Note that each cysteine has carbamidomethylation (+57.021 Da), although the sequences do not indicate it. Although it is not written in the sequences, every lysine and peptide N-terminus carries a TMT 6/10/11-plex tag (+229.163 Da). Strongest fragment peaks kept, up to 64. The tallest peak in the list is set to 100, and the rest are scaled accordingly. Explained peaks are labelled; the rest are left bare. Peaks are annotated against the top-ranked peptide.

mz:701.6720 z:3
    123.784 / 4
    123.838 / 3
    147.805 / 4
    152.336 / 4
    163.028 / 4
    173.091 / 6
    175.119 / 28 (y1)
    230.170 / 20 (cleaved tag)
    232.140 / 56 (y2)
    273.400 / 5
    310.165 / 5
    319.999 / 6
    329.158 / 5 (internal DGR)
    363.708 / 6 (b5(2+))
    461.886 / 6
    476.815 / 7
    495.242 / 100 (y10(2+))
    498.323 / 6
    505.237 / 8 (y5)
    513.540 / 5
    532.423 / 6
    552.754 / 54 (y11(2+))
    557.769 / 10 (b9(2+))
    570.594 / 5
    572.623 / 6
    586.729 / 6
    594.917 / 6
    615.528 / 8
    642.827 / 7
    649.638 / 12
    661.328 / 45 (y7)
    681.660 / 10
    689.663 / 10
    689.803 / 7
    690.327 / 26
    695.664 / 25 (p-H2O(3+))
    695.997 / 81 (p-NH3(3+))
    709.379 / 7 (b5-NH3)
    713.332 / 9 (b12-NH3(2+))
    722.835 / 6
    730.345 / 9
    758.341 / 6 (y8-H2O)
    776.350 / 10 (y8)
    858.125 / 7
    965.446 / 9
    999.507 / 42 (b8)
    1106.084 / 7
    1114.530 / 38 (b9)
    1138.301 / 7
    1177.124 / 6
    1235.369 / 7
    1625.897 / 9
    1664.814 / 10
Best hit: GPRGETGDDGRDGVGSEGR
Confidence: 0.90
Mods: only the fixed ones; Calculated monoisotopic mass: 2101.9940 Da; Mass error: +0.1 ppm; Matched intensity: 69%; Protein: Collagen alpha-3(VI) chain (COL6A3, P12111); Position in protein: 2288-2306; Measured neutral mass: 2101.994 Da; Residues the ladder does not order: G1-E5, T6-D8, G10-R11, G13-V14, G15-E17

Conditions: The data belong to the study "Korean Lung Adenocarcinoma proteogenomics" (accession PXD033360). The sample material stems from Homo sapiens. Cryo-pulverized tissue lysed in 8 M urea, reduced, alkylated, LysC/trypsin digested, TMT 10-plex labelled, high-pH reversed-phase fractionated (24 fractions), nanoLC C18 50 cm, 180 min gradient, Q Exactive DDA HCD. Recorded for this sample: material: lung tissue; clinical group: never-smoker lung adenocarcinoma without EGFR or ALK alteration; extract: tryptic peptides, high-pH reversed-phase fraction, global proteome; fraction: 22. Proteins were proteolysed with trypsin. The spectra come from Q Exactive, and fragmentation was by HCD.